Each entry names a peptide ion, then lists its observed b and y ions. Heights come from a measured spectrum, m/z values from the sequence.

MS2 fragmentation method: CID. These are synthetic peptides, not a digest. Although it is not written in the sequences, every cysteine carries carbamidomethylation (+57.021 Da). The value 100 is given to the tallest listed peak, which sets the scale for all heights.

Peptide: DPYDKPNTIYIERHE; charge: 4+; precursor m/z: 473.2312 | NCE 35
143.063=1 (y2(2+))
147.745=1 (y3(3+))
148.060=1 (y1)
213.087=4 (b2)
221.114=2 (y3(2+))
228.454=1 (y5(3+))
282.808=1 (y6(3+))
285.119=1 (y2)
285.635=1 (y4(2+))
310.140=1 (b5(2+))
320.503=1 (y7(3+))
342.177=1 (y5(2+))
354.186=1 (y8(3+))
376.150=2 (b3)
392.200=1 (y9(3+))
415.688=1 (b7(2+))
423.709=4 (y6(2+))
424.551=3 (y10(3+))
441.220=2 (y3)
466.211=1 (b8(2+))
467.249=1 (y11(3+))
480.251=1 (y7(2+))
491.177=1 (b4)
505.591=27 (y12(3+))
522.753=1 (b9(2+))
530.775=2 (y8(2+))
559.946=100 (y13(3+))
570.263=4 (y4)
581.621=3 (b14(3+))
587.796=3 (y9(2+))
592.297=6 (y14(3+))
619.272=1 (b5)
636.323=9 (y10(2+))
660.827=1 (b11(2+))
683.347=2 (y5)
700.370=2 (y11(2+))
716.325=1 (b6)
725.348=1 (b12(2+))
757.884=1 (y12(2+))
803.399=1 (b13(2+))
830.368=1 (b7)
839.415=1 (y13(2+))
846.410=3 (y6)
931.416=1 (b8)
959.495=1 (y7)
1044.500=1 (b9)
1060.542=1 (y8)
1207.563=1 (b10)

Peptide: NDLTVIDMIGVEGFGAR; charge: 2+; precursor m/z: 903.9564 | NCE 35
303.178=4 (y3)
343.161=3 (b3)
444.209=9 (b4)
450.246=6 (y4)
507.267=25 (y5)
543.277=7 (b5)
576.279=1 (y11(2+))
636.310=30 (y6)
656.361=17 (b6)
682.356=1 (y13(2+))
735.378=25 (y7)
771.388=23 (b7)
789.421=6 (y15(2+))
792.400=100 (y8)
1015.513=41 (b9)
1036.524=50 (y10)
1072.534=16 (b10)
1151.551=41 (y11)
1171.603=17 (b11)
1264.635=54 (y12)
1300.645=16 (b12)
1357.667=4 (b13)
1363.704=14 (y13)
1464.752=14 (y14)
1504.735=9 (b14)
1561.757=2 (b15)
1577.836=1 (y15)
1632.794=5 (b16)

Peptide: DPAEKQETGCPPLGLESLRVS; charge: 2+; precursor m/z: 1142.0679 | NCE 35
361.219=1 (y3)
413.167=1 (b4)
474.303=1 (y4)
541.262=1 (b5)
561.336=3 (y5)
584.340=1 (y11(2+))
607.261=1 (b11(2+))
664.356=1 (y12(2+))
669.320=1 (b6)
690.378=2 (y6)
712.330=1 (b13(2+))
743.390=1 (y14(2+))
797.383=1 (b15(2+))
798.363=1 (b7)
803.462=1 (y7)
860.484=5 (y8)
871.941=1 (y16(2+))
899.411=1 (b8)
905.420=1 (b17(2+))
935.988=6 (y17(2+))
956.432=1 (b9)
973.568=1 (y9)
1000.510=5 (y18(2+))
1036.028=7 (y19(2+))
1040.012=2 (b19(2+))
1070.620=3 (y10)
1084.554=100 (y20(2+))
1089.547=6 (b20(2+))
1116.463=6 (b10)
1167.673=23 (y11)
1213.515=1 (b11)
1310.568=1 (b12)
1327.704=3 (y12)
1384.725=5 (y13)
1423.652=2 (b13)
1480.674=1 (b14)
1485.773=5 (y14)
1593.758=1 (b15)
1614.816=3 (y15)
1722.800=1 (b16)
1742.874=3 (y16)
1809.832=1 (b17)
1870.969=1 (y17)
1922.916=1 (b18)
2000.012=1 (y18)

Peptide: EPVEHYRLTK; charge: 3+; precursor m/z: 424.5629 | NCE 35
147.113=8 (y1)
181.126=3 (y3(2+))
227.103=1 (b2)
248.160=6 (y2)
259.176=4 (y4(2+))
296.640=1 (b5(2+))
340.708=27 (y5(2+))
361.245=3 (y3)
378.172=1 (b6(2+))
473.759=100 (y7(2+))
512.764=6 (b8(2+))
517.346=2 (y4)
523.293=29 (y8(2+))
563.288=52 (b9(2+))
571.819=7 (y9(2+))
592.273=1 (b5)
680.409=2 (y5)
817.468=1 (y6)
911.437=1 (b7)

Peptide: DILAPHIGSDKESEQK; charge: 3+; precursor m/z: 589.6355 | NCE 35
229.118=7 (b2)
246.127=1 (y4(2+))
275.171=1 (y2)
310.648=1 (y5(2+))
324.179=1 (b6(2+))
342.202=7 (b3)
374.695=1 (y6(2+))
404.214=1 (y3)
409.232=1 (b8(2+))
413.239=4 (b4)
432.209=1 (y7(2+))
452.748=3 (b9(2+))
491.246=1 (y4)
504.236=1 (y9(2+))
510.261=1 (b10(2+))
510.292=1 (b5)
560.778=1 (y10(2+))
574.309=1 (b11(2+))
620.289=1 (y5)
629.307=3 (y11(2+))
638.830=1 (b12(2+))
647.351=1 (b6)
677.833=44 (y12(2+))
682.346=1 (b13(2+))
713.352=30 (y13(2+))
746.868=3 (b14(2+))
748.384=1 (y6)
769.894=100 (y14(2+))
810.897=1 (b15(2+))
817.457=1 (b8)
826.436=1 (y15(2+))
863.411=1 (y7)
904.489=1 (b9)
950.443=1 (y8)
1007.464=1 (y9)
1019.516=1 (b10)
1120.548=1 (y10)
1354.660=1 (y12)

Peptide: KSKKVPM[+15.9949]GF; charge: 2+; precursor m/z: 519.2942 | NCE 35
166.086=1 (y1)
216.134=12 (b2)
223.108=2 (y2)
286.200=1 (b5(2+))
334.726=1 (b6(2+))
344.229=12 (b3)
370.143=5 (y3)
408.244=23 (b7(2+))
411.731=5 (y7(2+))
436.755=30 (b8(2+))
455.247=46 (y8(2+))
467.196=100 (y4)
472.324=19 (b4)
566.264=16 (y5)
571.393=53 (b5)
668.445=1 (b6)
694.359=19 (y6)
815.481=1 (b7)
822.454=21 (y7)
872.502=1 (b8)
909.486=71 (y8)

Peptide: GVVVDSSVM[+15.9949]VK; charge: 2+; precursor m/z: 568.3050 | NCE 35
246.181=6 (y2)
256.166=37 (b3)
290.162=1 (y5(2+))
355.234=28 (b4)
391.192=1 (y7(2+))
393.217=18 (y3)
440.726=3 (y8(2+))
470.261=18 (b5)
490.260=66 (y9(2+))
492.285=18 (y4)
557.293=12 (b6)
579.317=17 (y5)
644.325=10 (b7)
666.349=33 (y6)
743.393=8 (b8)
781.376=100 (y7)
880.444=79 (y8)
890.429=10 (b9)
979.513=19 (y9)
989.497=17 (b10)
1078.581=1 (y10)

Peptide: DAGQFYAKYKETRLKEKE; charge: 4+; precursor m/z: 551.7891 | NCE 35
178.436=1 (y4(3+))
187.071=29 (b2)
203.103=1 (y3(2+))
216.131=1 (y5(3+))
244.093=7 (b3)
267.150=1 (y4(2+))
268.164=2 (y6(3+))
276.155=6 (y2)
372.151=6 (b4)
391.529=2 (b10(3+))
401.743=2 (y6(2+))
405.198=4 (y3)
434.544=4 (b11(3+))
441.211=1 (b8(2+))
441.914=7 (y10(3+))
468.226=3 (b12(3+))
484.612=14 (y11(3+))
508.291=14 (y12(3+))
516.788=19 (y8(2+))
519.220=19 (b5)
533.293=18 (y4)
580.835=8 (y9(2+))
586.790=4 (b10(2+))
611.668=100 (y14(3+))
643.667=11 (b16(3+))
646.377=6 (y5)
651.312=24 (b11(2+))
654.355=76 (y15(3+))
662.367=33 (y10(2+))
682.283=2 (b6)
686.365=32 (b17(3+))
701.836=5 (b12(2+))
726.414=11 (y11(2+))
753.320=17 (b7)
761.933=12 (y12(2+))
779.886=3 (b13(2+))
802.478=1 (y6)
836.428=1 (b14(2+))
843.465=19 (y13(2+))
881.415=1 (b8)
900.476=2 (b15(2+))
903.526=1 (y7)
916.999=31 (y14(2+))
964.997=1 (b16(2+))
981.028=1 (y15(2+))
1009.539=1 (y16(2+))
1032.568=1 (y8)
1044.479=1 (b9)
1160.663=1 (y9)
1172.573=1 (b10)
1301.616=1 (b11)

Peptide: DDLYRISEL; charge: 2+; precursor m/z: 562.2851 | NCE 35
231.061=12 (b2)
261.145=17 (y2)
309.184=1 (y5(2+))
332.158=1 (b5(2+))
344.145=33 (b3)
348.177=20 (y3)
388.701=2 (b6(2+))
390.716=1 (y6(2+))
432.217=6 (b7(2+))
447.258=36 (y7(2+))
461.261=43 (y4)
496.738=93 (b8(2+))
504.772=3 (y8(2+))
507.209=25 (b4)
617.362=61 (y5)
663.310=62 (b5)
776.394=64 (b6)
780.425=87 (y6)
863.426=81 (b7)
893.509=25 (y7)
992.468=100 (b8)
1008.536=1 (y8)

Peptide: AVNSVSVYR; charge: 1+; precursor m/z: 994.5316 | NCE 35
285.156=10 (b3)
338.182=38 (y2)
372.188=44 (b4)
437.251=33 (y3)
471.256=29 (b5)
524.283=55 (y4)
558.288=35 (b6)
623.351=74 (y5)
657.357=15 (b7)
710.383=100 (y6)
820.420=5 (b8)
824.426=41 (y7)
923.495=12 (y8)

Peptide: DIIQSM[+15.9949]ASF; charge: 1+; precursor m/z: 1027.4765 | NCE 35
324.155=1 (y3)
342.202=2 (b3)
470.261=4 (b4)
471.191=5 (y4)
557.293=6 (b5)
558.223=21 (y5)
686.281=34 (y6)
704.328=17 (b6)
775.365=50 (b7)
799.365=28 (y7)
862.398=100 (b8)
912.450=1 (y8)

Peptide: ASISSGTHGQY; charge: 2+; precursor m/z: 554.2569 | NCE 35
159.076=1 (b2)
182.081=23 (y1)
272.160=7 (b3)
303.138=1 (y5(2+))
310.140=1 (y2)
359.193=21 (b4)
367.161=4 (y3)
371.180=1 (b8(2+))
375.164=1 (y7(2+))
399.691=2 (b9(2+))
418.680=3 (y8(2+))
446.225=17 (b5)
463.720=68 (b10(2+))
475.222=81 (y9(2+))
503.246=2 (b6)
504.220=10 (y4)
518.738=10 (y10(2+))
604.294=2 (b7)
605.268=8 (y5)
662.289=50 (y6)
741.353=11 (b8)
749.321=59 (y7)
798.374=5 (b9)
836.353=100 (y8)
926.433=80 (b10)
949.437=14 (y9)
1036.469=1 (y10)